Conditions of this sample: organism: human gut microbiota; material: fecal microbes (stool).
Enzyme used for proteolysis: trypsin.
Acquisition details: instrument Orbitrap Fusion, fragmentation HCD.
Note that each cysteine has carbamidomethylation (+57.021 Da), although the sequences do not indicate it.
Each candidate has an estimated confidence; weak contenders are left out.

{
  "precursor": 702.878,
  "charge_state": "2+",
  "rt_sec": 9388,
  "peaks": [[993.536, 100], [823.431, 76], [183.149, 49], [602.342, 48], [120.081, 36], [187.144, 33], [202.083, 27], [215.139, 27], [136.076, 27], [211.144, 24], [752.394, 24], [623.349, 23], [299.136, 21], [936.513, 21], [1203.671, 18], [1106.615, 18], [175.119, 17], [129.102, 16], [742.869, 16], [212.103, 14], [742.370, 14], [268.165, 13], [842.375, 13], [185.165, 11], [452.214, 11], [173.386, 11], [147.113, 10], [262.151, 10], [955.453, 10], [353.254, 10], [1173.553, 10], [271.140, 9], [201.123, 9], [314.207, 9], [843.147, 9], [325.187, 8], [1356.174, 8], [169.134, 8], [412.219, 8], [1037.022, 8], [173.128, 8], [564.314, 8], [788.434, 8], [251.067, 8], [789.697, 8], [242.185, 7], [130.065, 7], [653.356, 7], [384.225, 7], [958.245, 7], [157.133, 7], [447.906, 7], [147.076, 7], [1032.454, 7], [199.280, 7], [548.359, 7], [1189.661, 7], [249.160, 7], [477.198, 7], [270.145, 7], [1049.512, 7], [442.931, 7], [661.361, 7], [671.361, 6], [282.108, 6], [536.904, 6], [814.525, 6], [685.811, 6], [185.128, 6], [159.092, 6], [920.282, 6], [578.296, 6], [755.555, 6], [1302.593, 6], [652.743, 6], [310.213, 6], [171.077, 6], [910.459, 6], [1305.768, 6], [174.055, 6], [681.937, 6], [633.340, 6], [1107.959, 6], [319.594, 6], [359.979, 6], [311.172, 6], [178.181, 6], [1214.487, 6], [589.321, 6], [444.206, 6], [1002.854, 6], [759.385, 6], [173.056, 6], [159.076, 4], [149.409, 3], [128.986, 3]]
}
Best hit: SNPLGLAEFTLSR
Match confidence: secure, 99%
Calculated mass: 1403.7409 Da; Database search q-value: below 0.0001; Observed mass: 1403.741 Da
Assigned peaks:
120.081	imm F
157.133	LA-CO internal
173.128	LS-CO internal
175.119	y1
183.149	PL-CO internal
185.128	LA internal
187.144	TL-CO internal
201.123	LS internal
202.083	b2
211.144	PL internal
212.103	NP internal
215.139	TL internal
262.151	y2
268.165	PLG internal
271.140	a3
282.108	b3-NH3
299.136	b3
325.187	NPL internal
384.225	a4
412.219	b4
452.214	b5-NH3
564.314	b6-H2O
602.342	y11 2+
623.349	y5
653.356	b7
752.394	y6
823.431	y7
936.513	y8
993.536	y9
1106.615	y10
1203.671	y11